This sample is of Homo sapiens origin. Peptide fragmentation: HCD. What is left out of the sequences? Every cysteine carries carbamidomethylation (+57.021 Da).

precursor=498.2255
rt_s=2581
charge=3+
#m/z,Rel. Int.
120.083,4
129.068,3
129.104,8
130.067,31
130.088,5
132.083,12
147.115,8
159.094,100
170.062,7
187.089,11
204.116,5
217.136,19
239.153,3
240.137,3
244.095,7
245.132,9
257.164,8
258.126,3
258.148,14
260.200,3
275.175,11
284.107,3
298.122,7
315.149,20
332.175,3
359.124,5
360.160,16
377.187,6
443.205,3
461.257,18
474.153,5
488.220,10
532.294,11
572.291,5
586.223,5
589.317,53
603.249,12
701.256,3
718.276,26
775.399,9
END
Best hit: PFDQDDWGAWQK
Estimated confidence: 99%
Mods: none
Formula: C69H89N17O21
Taxon: Homo sapiens
Ion assignments: 120.083: imm F | 129.068: internal GA | 129.104: y1-H2O | 130.088: y1-NH3 | 147.115: y1 | 159.094: imm W | 217.136: a2 | 244.095: internal DQ | 245.132: b2 | 257.164: y2-H2O | 258.126: internal AW | 258.148: y2-NH3 | 275.175: y2 | 315.149: internal WQ | 359.124: internal DQD | 360.160: b3 | 461.257: y3 | 474.153: internal DQDD | 488.220: b4 | 532.294: y4 | 572.291: y5-NH3 | 586.223: b5-NH3 | 589.317: y5 | 603.249: b5 | 701.256: b6-NH3 | 718.276: b6 | 775.399: y6